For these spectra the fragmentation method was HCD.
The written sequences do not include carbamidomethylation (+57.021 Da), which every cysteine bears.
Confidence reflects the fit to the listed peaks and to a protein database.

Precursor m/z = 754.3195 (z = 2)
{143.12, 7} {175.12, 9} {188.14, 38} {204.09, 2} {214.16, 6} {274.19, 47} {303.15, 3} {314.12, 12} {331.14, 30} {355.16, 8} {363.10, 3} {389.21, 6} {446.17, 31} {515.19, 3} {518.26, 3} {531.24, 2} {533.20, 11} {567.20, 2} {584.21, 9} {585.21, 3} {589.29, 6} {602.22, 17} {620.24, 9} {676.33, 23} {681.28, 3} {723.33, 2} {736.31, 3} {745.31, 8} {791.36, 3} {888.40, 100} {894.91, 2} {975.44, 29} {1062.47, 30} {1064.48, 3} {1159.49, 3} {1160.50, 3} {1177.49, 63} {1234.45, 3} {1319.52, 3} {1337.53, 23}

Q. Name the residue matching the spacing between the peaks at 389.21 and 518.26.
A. Delta = 129.05; match: glutamate (E) (residue mass 129.04).

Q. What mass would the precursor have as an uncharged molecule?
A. 1506.624 Da [(m/z − 1.00728) × 2].

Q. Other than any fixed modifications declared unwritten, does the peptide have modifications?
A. Yep: acetylation on the N-terminus.

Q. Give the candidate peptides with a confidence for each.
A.
1. [+42.0106]-KCDSSPDSAEDVR, firm

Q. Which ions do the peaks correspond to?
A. 888.40 = y_8; 1177.49 = y_11; 274.19 = y_2; 446.17 = b_3; 331.14 = b_2; 1062.47 = y_10; 975.44 = y_9; 676.33 = y_6; 1337.53 = y_12; 602.22 = b_5-H2O; 314.12 = b_2-NH3; 533.20 = b_4; 175.12 = y_1; 620.24 = b_5; 745.31 = precursor-H2O²⁺; 143.12 = a_1; 589.29 = y_5; 389.21 = y_3; 791.36 = y_7; 1160.50 = y_11-H2O iso1; 1234.45 = b_11; 363.10 = int CDS; 518.26 = y_4; 1159.49 = y_11-H2O; 515.19 = b_4-H2O; 303.15 = a_2; 1319.52 = y_12-H2O

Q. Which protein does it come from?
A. Alpha-2-HS-glycoprotein (AHSG, P02765), residues 131 to 143.

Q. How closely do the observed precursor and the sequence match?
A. We calculate m/z 754.3201, so the error is -0.8 ppm.

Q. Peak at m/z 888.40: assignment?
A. The peak at m/z 888.40 comes from y_8, that is, the last 8 residues (PDSAEDVR), charge 1+.